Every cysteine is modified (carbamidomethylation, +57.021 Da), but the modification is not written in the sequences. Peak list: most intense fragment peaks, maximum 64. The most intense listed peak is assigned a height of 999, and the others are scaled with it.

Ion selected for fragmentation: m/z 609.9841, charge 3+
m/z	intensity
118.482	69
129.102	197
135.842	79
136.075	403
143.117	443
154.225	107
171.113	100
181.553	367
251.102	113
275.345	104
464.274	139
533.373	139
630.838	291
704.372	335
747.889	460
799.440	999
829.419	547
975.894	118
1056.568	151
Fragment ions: y7 at 799.44, y8++ at 464.27, y11++ at 630.84, y12++ at 704.37, y13++ at 747.89, y14++ at 829.42, b2 at 171.11, a2 at 143.12, internal-YS at 251.10, immonium Y at 136.08
Sequence: GIYSFGFEKPSAIQQR
Probability correct: 90%
Other candidates: nothing close
Modifications: none | Molecular formula: C84H126N22O24 | Monoisotopic mass: 1826.9315 Da | Mass error: -0.6 ppm | Matched intensity: 74% | Cleavages seen: 6 of 15 | Neutral mass: 1826.930 Da

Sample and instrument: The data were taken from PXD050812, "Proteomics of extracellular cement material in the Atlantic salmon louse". Derived from Lepeophtheirus salmonis. Cement dissected from adult female lice, SDS-PAGE with colloidal Coomassie, 100 kDa band excised, in-gel reduction, alkylation and trypsin digestion; nanoLC C18 Orbitrap Eclipse with FAIMS, DDA. Conditions of this sample: material: cement (egg string material); time: adult female; extract: SDS-PAGE gel band at 100 kDa. Digested with trypsin. Instrument: Orbitrap Eclipse (fragmentation by HCD).